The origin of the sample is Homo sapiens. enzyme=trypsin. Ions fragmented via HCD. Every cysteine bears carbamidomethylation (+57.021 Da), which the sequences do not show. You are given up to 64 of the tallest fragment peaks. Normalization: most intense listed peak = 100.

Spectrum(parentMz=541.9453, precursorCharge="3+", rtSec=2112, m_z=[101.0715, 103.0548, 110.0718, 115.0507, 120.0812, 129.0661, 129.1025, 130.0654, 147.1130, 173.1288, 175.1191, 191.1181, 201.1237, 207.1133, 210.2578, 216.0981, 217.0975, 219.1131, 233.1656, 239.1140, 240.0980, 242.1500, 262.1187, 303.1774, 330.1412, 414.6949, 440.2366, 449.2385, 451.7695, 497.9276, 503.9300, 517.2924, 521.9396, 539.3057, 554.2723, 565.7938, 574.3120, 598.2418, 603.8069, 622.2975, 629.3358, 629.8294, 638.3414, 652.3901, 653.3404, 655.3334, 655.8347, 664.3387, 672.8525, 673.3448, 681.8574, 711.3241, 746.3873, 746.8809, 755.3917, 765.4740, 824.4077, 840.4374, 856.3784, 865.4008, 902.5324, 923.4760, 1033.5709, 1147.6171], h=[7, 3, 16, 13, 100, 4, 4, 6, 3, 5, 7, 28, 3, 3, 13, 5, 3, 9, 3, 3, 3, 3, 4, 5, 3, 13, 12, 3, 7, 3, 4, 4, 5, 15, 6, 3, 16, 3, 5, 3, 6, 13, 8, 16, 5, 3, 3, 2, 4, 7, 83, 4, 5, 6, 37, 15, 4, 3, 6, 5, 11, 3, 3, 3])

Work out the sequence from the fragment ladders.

Precursor m/z 541.9453 at 3+ works out to 1622.814 Da neutral mass.

Stepping through the y ions from the C-terminus, beginning from water plus a proton (19.018):
y1 175.1191: +156.1013 = R
y2 303.1774: +128.0583 = Q
y3 440.2366: +137.0592 = H
y4 539.3057: +99.0691 = V
y5 652.3901: +113.0844 = L/I
y6 765.4740: +113.0839 = L/I
y7 902.5324: +137.0584 = H
y8 1033.5709: +131.0385 = M
y9 1147.6171: +114.0462 = N
Difference between MH+ and the last y ion: 476.20 = residues left unassigned

Take a proton (1.007) as the start and read the b series from the N-terminus:
b ion 115.0507: +114.0434 = a mass that would fit N, or G + G
b ion 262.1187: +147.0680 = F

Given the precursor mass, the b ion at 262.1187 and the y ion at 1147.6171 break bonds that are 215.09 apart: perhaps N + T, or Q + S (order unknown)

Putting the steps together: [114.0434]F[215.09]NMHLLVHQR. This is not a full sequence. Any L could be I.

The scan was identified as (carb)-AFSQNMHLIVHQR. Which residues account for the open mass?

(carb)-A weighs 114.043, for the gap of 114.0434.
SQ weighs 215.091, for the gap of 215.09.
Peptide mass: 1622.810 Da (calculated).

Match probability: 0.99
Assignments: 175.1191 = y1, 303.1774 = y2, 440.2366 = y3, 539.3057 = y4, 652.3901 = y5, 765.4740 = y6, 902.5324 = y7, 451.7695 = y7²⁺, 1033.5709 = y8, 517.2924 = y8²⁺, 1147.6171 = y9, 574.3120 = y9²⁺, 638.3414 = y10²⁺, 681.8574 = y11²⁺, 755.3917 = y12²⁺, 503.9300 = y12³⁺, 115.0507 = b1, 262.1187 = b2, 565.7938 = y9-NH3²⁺, 629.8294 = y10-NH3²⁺, 672.8525 = y11-H2O²⁺, 673.3448 = y11-NH3²⁺, 746.3873 = y12-H2O²⁺, 746.8809 = y12-NH3²⁺, 216.0981 = SQ internal, 330.1412 = SQN internal, 101.0715 = Imm-Q, 110.0718 = Imm-H, 120.0812 = Imm-F